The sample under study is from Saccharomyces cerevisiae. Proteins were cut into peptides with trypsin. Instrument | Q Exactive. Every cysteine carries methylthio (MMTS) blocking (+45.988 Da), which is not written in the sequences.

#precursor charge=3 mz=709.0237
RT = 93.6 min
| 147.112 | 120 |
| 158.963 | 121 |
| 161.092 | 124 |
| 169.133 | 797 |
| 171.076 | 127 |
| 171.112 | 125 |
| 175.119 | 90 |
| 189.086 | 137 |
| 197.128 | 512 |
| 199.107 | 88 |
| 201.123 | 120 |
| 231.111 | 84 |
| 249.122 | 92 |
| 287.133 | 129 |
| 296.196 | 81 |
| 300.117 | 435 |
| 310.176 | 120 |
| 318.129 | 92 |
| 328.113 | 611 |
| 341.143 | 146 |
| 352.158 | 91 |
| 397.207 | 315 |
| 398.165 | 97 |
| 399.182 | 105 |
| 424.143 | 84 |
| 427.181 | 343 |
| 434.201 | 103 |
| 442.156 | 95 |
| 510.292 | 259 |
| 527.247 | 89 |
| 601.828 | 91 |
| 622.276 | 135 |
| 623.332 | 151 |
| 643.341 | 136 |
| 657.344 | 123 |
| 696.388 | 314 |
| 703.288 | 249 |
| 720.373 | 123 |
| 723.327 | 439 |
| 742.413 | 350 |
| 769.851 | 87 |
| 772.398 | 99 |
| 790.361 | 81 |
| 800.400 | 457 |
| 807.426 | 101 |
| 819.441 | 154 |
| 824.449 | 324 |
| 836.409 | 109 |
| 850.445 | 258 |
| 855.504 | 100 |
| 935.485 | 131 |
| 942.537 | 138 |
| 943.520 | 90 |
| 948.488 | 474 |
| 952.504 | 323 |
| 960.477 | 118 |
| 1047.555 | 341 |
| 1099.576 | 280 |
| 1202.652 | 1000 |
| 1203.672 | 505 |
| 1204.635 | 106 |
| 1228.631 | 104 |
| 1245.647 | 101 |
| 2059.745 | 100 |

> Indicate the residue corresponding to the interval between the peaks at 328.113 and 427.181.
That is a gap of 99.068, so it matches valine (V) (residue mass 99.068).

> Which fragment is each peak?
175.119,y1
643.341,y5
742.413,y6
855.504,y7
942.537,y8
1202.652,y10
601.828,y10^2
800.400,y14^2
328.113,b3
427.181,b4
657.344,y11-NH3^2
300.117,a3
296.196,int PVV
341.143,int PDQ
398.165,int GPDQ

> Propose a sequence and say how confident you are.
DDPVVGPDQPYSIVEKNPR (0.99)
Apparently also in the isolation window: TSEFQQSVLSYK (2+, m/z 708.85): y1 147.112, b2 189.086, y2 310.176, b3 318.129, y3 397.207, y4 510.292, y6 696.388, y7 824.449, y8 952.504, y9 1099.576